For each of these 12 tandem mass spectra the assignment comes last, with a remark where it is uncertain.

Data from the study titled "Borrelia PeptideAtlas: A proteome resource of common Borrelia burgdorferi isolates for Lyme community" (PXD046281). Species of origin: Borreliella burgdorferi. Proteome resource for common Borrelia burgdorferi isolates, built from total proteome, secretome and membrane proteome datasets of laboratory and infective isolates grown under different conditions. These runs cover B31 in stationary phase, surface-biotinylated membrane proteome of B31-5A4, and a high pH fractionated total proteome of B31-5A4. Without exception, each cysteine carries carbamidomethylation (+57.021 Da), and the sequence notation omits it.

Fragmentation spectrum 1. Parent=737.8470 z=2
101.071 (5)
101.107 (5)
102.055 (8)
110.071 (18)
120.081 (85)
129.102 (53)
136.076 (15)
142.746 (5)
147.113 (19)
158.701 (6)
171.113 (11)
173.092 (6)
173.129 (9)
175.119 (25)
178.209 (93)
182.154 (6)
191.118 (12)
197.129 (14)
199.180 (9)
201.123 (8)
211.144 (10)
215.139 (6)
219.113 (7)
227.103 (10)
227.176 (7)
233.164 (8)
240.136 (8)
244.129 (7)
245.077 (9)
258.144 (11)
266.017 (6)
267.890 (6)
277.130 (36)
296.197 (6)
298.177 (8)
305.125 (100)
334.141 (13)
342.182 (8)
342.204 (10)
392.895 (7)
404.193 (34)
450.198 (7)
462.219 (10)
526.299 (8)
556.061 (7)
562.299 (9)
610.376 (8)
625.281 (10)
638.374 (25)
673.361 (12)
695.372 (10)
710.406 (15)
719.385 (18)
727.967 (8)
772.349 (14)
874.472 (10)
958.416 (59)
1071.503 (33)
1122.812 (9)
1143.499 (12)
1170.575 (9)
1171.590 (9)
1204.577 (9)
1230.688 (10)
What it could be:
1) [Acetyl]-GGFVLGEFYDEAK via the M+1 peak | 90%
Mods: acetylation on the N-terminus
Bond coverage: 7 of 12
Order not fixed by the main ion series: G1-F3, G6-E7, D10-A12
Annotated peaks:
- K immonium, 101.11
- E immonium, 102.06
- F immonium, 120.08
- y1-H2O, 129.10
- Y immonium, 136.08
- y1, 147.11
- y2-NH3, 201.12
- GEF internal, 334.14
- y4, 462.22
- y5, 625.28
- y6, 772.35
- y8, 958.42
- y9, 1071.50
- y10, 1170.58
- y10 M+1, 1171.59

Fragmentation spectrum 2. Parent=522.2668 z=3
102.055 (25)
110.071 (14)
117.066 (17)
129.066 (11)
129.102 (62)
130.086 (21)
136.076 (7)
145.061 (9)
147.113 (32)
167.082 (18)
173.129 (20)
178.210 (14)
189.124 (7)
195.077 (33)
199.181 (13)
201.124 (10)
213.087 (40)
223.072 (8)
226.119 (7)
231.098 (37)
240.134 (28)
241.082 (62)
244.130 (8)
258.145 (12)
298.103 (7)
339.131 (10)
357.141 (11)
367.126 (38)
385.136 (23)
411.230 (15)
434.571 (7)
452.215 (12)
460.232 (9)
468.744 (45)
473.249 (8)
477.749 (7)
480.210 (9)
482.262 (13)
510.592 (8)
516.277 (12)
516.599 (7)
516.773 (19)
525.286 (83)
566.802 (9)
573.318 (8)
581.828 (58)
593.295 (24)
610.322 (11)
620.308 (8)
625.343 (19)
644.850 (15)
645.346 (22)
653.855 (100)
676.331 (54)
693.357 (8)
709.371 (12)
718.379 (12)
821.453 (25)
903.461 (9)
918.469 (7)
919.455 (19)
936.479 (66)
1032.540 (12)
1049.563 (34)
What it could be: unknown

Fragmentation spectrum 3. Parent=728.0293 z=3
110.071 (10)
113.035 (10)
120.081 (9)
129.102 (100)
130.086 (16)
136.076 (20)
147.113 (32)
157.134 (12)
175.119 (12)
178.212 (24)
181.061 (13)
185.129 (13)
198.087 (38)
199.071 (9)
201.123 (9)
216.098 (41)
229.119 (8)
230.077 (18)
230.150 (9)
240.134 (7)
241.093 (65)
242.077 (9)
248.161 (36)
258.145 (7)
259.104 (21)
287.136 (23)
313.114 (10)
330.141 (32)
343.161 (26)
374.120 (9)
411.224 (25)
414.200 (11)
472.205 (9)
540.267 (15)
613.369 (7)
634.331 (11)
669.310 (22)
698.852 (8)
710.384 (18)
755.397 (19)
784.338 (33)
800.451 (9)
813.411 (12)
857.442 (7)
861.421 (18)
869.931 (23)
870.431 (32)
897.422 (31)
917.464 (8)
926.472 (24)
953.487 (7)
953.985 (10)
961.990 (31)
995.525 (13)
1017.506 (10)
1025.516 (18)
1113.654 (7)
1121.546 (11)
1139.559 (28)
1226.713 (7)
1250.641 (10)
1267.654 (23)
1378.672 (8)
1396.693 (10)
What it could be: unknown

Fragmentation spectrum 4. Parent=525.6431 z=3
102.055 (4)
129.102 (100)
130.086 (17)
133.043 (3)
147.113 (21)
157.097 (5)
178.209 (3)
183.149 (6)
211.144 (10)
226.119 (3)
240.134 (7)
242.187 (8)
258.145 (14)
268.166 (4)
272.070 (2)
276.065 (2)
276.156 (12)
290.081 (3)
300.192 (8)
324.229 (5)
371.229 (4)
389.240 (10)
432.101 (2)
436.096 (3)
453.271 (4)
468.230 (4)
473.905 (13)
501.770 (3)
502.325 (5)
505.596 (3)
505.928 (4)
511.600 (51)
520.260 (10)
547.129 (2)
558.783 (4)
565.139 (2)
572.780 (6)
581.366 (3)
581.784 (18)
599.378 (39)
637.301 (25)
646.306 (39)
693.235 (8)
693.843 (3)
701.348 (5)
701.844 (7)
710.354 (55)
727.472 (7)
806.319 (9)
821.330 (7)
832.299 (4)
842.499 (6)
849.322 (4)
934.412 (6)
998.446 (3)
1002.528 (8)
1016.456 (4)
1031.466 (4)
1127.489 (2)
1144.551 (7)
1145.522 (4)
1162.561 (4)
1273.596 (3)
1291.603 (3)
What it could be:
1) [Acetyl]-KSFKISDKPLLEK | 99%
Mods: acetylation on the N-terminus
Bond coverage: 8 of 12
Order not fixed by the main ion series: K1-S2, F3-S6
Annotated peaks:
- E immonium, 102.06
- y1-H2O, 129.10
- y1-NH3, 130.09
- y1, 147.11
- b2-H2O, 240.13
- b2, 258.15
- y2, 276.16
- y5++, 300.19
- PLL internal, 324.23
- y3-H2O, 371.23
- y3, 389.24
- PLLE internal, 453.27
- y4, 502.33
- y5-H2O, 581.37
- y5, 599.38
- y6, 727.47
- y7, 842.50

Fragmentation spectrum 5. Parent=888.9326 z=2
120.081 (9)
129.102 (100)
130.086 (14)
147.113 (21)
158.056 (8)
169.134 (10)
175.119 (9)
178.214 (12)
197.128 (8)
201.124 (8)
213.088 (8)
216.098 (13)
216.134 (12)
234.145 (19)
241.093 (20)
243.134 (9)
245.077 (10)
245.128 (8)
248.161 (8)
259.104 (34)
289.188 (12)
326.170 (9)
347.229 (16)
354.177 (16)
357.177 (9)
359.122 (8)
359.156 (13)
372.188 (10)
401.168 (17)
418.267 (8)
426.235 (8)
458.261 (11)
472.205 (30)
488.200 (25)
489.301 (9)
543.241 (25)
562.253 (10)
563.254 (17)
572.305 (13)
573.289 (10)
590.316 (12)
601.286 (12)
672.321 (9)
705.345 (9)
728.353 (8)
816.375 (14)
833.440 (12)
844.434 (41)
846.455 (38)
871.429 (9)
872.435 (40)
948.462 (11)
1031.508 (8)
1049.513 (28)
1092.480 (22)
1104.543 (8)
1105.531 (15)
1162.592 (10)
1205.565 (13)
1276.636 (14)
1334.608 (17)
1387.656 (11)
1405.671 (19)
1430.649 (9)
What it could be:
1) [Acetyl]-N[Deamidated]TIENITDKDQDISK | 99%
Mods: acetylation on the N-terminus and deamidation on N1
Bond coverage: 11 of 14
Order not fixed by the main ion series: N1-I3, Q11-D12
Annotated peaks:
- y1-H2O, 129.10
- y1-NH3, 130.09
- y1, 147.11
- y2-H2O, 216.13
- y2, 234.15
- y3, 347.23
- IEN internal, 357.18
- DQD internal, 359.12
- DKD internal, 359.16
- KDQ internal, 372.19
- ITDK internal, 458.26
- DQDI internal, 472.21
- y5-H2O, 572.31
- y5-NH3, 573.29
- y5, 590.32
- y6, 705.35
- b6, 728.35
- y7, 833.44
- y8, 948.46
- y9-H2O, 1031.51
- y9, 1049.51
- y10, 1162.59
- y11, 1276.64
- y12-H2O, 1387.66
- y12, 1405.67
- b12, 1430.65

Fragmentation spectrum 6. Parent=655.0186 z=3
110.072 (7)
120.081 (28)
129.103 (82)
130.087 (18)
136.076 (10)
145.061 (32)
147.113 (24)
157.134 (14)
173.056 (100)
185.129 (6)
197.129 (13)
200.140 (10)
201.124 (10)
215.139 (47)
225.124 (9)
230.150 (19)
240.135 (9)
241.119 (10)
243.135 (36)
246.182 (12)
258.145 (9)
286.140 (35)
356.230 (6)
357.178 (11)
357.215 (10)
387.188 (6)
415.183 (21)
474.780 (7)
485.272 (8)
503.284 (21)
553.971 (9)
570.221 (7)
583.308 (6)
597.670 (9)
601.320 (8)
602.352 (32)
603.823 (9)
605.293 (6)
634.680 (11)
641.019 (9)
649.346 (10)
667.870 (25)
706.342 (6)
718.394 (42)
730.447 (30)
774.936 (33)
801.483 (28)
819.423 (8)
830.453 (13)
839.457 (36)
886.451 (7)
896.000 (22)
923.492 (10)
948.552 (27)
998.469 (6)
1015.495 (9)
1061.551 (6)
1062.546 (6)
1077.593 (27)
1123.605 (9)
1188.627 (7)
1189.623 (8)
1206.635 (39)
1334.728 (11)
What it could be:
1) [Acetyl]-ELELTKEEFAKVEQVK via the M+1 peak | 99%
Mods: acetylation on the N-terminus
Bond coverage: 14 of 15
Order not fixed by the main ion series: E13-Q14
Annotated peaks:
- F immonium, 120.08
- y1-H2O, 129.10
- y1-NH3, 130.09
- y1, 147.11
- LT-H2O internal, 197.13
- AK internal, 200.14
- LT internal, 215.14
- LE-H2O internal, 225.12
- TK internal, 230.15
- KE-H2O internal, 240.14
- LE internal, 243.14
- y2, 246.18
- KE internal, 258.15
- y3-H2O, 356.23
- VEQ internal, 357.18
- y3-NH3, 357.22
- KEE internal, 387.19
- y8++, 474.78
- y4-H2O, 485.27
- y4, 503.28
- y15+++, 597.67
- y5, 602.35
- y10++, 603.82
- y11++, 667.87
- y12++, 718.39
- y6, 730.45
- y13++, 774.94
- y7, 801.48
- y14-H2O++, 830.45
- y14++, 839.46
- y15++, 896.00
- y8, 948.55
- y9, 1077.59
- y10-H2O, 1188.63
- y10-H2O M+1, 1189.62
- y10, 1206.64
- y11, 1334.73

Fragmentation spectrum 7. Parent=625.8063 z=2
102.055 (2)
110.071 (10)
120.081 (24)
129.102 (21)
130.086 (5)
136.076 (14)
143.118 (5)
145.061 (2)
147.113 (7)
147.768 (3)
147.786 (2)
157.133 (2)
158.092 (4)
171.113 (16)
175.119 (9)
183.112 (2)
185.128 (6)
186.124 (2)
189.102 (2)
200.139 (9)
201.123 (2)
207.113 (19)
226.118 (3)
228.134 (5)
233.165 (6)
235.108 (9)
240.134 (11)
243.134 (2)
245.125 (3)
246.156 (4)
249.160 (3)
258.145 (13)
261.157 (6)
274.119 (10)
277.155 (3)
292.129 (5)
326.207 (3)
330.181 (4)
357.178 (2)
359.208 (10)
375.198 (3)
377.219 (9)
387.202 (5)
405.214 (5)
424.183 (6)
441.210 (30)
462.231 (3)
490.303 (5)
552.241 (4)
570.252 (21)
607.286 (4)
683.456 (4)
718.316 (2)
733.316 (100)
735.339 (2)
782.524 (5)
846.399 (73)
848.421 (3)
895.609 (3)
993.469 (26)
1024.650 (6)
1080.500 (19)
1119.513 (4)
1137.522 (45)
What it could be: unassigned

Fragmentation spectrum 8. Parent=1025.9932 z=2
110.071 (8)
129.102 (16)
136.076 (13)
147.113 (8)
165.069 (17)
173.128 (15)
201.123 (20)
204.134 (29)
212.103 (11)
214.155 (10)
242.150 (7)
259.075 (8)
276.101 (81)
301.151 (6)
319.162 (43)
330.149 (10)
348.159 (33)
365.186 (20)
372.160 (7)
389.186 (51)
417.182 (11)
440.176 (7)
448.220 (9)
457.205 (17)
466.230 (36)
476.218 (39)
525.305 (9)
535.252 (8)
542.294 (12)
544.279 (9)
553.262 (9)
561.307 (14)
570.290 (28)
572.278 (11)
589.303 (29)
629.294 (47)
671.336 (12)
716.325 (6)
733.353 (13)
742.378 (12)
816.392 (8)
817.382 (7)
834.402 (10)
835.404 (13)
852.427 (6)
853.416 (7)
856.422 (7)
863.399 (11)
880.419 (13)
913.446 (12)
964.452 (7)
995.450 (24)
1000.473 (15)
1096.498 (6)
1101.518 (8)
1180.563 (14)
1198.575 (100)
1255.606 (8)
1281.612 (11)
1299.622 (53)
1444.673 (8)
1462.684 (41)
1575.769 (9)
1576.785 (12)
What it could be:
1) SIM[Oxidation]QLYTPTSGNIYFN[Deamidated]GK | 99%
Mods: oxidation on M3 and deamidation on N16
Bond coverage: 16 of 17
Order not fixed by the main ion series: S1-I2
Annotated peaks:
- y1-H2O, 129.10
- Y immonium, 136.08
- y1, 147.11
- a2, 173.13
- b2, 201.12
- y2, 204.13
- QL-CO internal, 214.16
- QL internal, 242.15
- M[Oxidation]Q internal, 276.10
- y3-H2O, 301.15
- y3, 319.16
- b3-H2O, 330.15
- b3, 348.16
- IM[Oxidation]Q internal, 389.19
- y4-H2O, 448.22
- PTSGN internal, 457.21
- y4, 466.23
- b4, 476.22
- b5-CH4SO, 525.31
- a5, 561.31
- PTSGNI internal, 570.29
- b5-NH3, 572.28
- b5, 589.30
- y5, 629.29
- y6, 742.38
- b7-H2O, 835.40
- b7, 853.42
- y7, 856.42
- y8, 913.45
- y9, 1000.47
- y10, 1101.52
- y11-H2O, 1180.56
- y11, 1198.58
- y12-H2O, 1281.61
- y12, 1299.62
- y13-H2O, 1444.67
- y13, 1462.68
- y14, 1575.77
- y14 M+1, 1576.79

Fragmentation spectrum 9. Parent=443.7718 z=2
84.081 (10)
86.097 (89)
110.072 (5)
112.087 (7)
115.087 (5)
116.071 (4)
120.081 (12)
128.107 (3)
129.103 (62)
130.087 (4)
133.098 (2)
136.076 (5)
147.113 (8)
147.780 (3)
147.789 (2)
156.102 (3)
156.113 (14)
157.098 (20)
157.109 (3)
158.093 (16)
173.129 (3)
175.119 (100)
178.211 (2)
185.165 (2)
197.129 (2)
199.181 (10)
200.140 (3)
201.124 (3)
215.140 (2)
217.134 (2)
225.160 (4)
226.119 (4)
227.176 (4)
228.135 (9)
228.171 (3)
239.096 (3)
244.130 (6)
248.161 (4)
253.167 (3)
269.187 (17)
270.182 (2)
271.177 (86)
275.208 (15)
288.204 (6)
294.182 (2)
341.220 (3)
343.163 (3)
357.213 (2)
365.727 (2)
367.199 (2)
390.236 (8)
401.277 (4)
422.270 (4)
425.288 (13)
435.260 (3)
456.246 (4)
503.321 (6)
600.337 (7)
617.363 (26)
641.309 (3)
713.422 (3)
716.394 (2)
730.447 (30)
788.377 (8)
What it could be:
1) [Acetyl]-ILINN[Deamidated]KK via the M+1 peak | 90%
Mods: acetylation on the N-terminus and deamidation on N5
Bond coverage: 5 of 6
Order not fixed by the main ion series: I3-N4
Annotated peaks:
- K-NH3 immonium, 84.08
- L/I immonium, 86.10
- a1, 128.11
- y1-H2O, 129.10
- y1-NH3, 130.09
- y1, 147.11
- b1, 156.10
- y4-NH3++, 244.13
- b2, 269.19
- y2, 275.21
- LIN internal, 341.22
- INN[Deamidated] internal, 343.16
- y6-NH3++, 357.21
- y6++, 365.73
- y3, 390.24
- LINN[Deamidated] internal, 456.25
- y5-NH3, 600.34
- y5, 617.36
- y6-NH3, 713.42
- y6, 730.45

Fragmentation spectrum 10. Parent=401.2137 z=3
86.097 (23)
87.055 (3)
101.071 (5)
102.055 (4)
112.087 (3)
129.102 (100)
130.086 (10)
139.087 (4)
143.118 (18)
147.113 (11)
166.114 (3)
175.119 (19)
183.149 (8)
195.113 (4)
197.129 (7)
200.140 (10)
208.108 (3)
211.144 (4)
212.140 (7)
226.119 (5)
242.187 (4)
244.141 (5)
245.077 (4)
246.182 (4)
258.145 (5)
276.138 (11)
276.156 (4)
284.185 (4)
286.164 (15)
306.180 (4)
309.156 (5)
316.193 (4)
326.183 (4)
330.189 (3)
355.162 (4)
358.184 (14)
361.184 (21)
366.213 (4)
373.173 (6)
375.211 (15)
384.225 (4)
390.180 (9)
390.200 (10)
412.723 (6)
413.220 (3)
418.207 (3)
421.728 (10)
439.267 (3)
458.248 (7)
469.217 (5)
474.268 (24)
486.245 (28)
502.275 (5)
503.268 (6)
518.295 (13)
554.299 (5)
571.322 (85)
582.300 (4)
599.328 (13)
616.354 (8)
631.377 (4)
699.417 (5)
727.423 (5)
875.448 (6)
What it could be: unassigned

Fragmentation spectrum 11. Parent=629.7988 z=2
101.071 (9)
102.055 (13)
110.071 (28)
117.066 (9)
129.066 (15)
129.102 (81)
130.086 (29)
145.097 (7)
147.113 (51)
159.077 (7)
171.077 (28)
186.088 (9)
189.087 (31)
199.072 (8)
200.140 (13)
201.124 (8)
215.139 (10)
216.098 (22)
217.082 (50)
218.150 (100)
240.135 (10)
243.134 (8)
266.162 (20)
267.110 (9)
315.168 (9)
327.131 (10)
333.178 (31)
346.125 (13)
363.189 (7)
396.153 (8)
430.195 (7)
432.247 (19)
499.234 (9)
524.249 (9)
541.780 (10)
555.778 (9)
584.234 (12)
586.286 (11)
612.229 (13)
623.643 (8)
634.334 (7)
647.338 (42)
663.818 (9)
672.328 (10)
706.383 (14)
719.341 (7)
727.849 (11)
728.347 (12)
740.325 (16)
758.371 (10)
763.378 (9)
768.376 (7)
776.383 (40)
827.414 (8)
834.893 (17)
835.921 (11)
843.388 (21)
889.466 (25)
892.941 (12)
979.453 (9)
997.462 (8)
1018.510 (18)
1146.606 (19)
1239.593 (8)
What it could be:
1) SLGLT[Phospho]STSVN[Deamidated]AK | 50%
2) S[Phospho]LGLTSTSVN[Deamidated]AK | 20%
3) SLGLTS[Phospho]TSVN[Deamidated]AK | 20%
Positional isomers that this scan does not fully resolve.
Annotated peaks (top candidate):
- y1-H2O, 129.10
- y1-NH3, 130.09
- y1, 147.11
- y2-H2O, 200.14
- b2, 201.12
- y2, 218.15
- b3-H2O, 240.14
- y3-H2O, 315.17
- y3, 333.18
- y4, 432.25
- y11++, 586.29
- b7, 740.33

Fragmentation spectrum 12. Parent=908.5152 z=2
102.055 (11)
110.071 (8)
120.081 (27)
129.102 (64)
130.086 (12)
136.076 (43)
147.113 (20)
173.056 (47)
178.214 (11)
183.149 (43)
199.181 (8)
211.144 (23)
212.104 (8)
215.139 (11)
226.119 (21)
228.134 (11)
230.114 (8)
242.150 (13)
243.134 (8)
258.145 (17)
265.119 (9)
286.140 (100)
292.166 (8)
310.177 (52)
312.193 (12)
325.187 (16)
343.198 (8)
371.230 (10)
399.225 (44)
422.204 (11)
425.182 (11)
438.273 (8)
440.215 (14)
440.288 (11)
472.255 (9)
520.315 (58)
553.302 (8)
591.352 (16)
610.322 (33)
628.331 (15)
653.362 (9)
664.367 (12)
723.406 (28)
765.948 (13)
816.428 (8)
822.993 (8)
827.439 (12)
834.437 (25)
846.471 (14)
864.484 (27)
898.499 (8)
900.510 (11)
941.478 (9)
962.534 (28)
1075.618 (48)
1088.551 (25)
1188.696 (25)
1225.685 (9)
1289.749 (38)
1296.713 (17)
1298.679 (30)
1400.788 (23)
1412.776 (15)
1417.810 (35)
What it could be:
1) [Acetyl]-ELIQ[Deamidated]TILKNEAPIYK | 60%
2) [Acetyl]-ELIQTILKNEAPIYK via the M+1 peak | 30%
Either deamidation, or the instrument picked a heavier isotope.
Annotated peaks (top candidate):
- E immonium, 102.06
- y1-H2O, 129.10
- y1-NH3, 130.09
- Y immonium, 136.08
- y1, 147.11
- y2-H2O, 292.17
- y2, 310.18
- y4, 520.32
- y5, 591.35
- y7-H2O, 816.43
- y7, 834.44
- y8, 962.53
- y9, 1075.62
- y10, 1188.70
- y11, 1289.75
- b11, 1296.71
- y12-H2O, 1400.79